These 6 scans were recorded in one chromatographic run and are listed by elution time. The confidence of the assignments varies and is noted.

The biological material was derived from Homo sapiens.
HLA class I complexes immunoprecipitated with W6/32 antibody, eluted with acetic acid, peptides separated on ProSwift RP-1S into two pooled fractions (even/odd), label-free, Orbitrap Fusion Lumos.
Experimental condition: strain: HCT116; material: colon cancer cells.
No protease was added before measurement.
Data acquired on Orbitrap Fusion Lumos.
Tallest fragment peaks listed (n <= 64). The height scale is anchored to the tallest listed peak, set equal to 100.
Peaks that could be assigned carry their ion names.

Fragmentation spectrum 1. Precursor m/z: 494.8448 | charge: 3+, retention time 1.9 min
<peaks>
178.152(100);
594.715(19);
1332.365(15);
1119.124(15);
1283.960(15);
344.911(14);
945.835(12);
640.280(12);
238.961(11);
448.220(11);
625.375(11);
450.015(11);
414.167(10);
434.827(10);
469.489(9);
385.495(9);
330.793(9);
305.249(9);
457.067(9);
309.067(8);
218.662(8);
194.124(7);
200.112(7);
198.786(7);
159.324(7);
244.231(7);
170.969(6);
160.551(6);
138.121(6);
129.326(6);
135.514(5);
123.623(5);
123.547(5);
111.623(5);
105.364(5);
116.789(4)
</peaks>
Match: unassigned
Precursor neutral mass: 1481.513 Da

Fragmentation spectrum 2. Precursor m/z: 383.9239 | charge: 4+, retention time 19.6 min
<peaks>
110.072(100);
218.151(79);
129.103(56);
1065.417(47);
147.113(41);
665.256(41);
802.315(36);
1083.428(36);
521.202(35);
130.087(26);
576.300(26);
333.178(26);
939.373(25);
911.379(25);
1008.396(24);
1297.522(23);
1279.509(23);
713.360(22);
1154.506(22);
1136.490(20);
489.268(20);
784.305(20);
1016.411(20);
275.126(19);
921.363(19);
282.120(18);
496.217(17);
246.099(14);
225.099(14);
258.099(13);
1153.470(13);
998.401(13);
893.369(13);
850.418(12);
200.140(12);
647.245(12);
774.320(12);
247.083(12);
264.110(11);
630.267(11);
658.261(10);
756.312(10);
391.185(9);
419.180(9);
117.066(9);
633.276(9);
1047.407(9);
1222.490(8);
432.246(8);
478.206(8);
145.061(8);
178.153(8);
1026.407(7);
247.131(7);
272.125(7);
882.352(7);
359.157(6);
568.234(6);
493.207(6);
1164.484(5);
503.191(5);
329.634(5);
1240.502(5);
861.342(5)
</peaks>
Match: unassigned
Precursor neutral mass: 1531.666 Da

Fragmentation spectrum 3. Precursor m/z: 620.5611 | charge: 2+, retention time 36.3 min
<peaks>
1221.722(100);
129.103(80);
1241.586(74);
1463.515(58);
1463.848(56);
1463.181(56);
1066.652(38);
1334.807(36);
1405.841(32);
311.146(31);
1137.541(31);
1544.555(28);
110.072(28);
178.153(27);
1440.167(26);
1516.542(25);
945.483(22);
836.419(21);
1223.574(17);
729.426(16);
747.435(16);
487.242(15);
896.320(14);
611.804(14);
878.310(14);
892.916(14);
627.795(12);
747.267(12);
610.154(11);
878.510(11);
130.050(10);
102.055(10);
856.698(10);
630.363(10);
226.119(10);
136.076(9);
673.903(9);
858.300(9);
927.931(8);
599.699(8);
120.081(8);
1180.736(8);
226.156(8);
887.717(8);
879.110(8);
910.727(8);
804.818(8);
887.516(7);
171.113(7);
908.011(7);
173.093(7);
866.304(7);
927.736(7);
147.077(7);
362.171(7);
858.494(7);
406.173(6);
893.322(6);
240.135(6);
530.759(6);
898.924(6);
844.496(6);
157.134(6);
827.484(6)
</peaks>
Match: unidentified
Precursor neutral mass: 1239.108 Da

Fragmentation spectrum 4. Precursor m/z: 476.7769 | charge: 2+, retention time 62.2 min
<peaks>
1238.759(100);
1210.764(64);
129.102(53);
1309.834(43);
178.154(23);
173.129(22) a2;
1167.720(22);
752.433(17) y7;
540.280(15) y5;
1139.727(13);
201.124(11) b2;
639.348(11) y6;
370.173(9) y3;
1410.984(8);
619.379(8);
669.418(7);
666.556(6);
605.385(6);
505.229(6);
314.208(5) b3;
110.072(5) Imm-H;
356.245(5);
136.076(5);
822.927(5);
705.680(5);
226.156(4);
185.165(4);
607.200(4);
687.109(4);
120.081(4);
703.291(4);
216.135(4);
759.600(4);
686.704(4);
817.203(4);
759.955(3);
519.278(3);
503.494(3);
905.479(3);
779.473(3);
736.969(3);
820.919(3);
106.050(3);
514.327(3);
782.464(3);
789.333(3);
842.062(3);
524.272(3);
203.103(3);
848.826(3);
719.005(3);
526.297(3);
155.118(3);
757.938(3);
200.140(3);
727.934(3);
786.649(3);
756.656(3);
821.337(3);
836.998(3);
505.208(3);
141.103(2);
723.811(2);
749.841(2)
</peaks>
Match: SLLVGIHDV
Match probability: 75%
Could also be: another sequence or form 25%
Precursor neutral mass: 951.539 Da

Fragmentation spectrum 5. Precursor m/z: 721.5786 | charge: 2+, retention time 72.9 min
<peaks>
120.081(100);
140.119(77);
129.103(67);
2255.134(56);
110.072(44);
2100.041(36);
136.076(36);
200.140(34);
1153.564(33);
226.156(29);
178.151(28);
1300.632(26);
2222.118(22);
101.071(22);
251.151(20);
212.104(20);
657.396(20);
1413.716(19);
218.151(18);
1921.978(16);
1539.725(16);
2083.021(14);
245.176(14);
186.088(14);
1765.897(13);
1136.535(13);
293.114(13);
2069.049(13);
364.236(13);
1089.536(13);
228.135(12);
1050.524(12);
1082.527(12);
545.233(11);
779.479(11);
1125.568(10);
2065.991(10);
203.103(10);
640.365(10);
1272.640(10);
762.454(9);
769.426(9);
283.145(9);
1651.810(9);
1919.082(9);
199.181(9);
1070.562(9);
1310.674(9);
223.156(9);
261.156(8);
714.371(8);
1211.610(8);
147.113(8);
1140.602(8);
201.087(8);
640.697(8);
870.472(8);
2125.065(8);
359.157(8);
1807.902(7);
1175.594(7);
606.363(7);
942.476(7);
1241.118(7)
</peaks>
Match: no reliable match
Precursor neutral mass: 1441.143 Da

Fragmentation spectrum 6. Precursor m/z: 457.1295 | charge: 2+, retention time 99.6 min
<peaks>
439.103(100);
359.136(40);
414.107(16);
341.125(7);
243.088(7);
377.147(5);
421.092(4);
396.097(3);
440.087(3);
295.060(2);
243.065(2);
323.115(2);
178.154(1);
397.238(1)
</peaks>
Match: no reliable match
Precursor neutral mass: 912.244 Da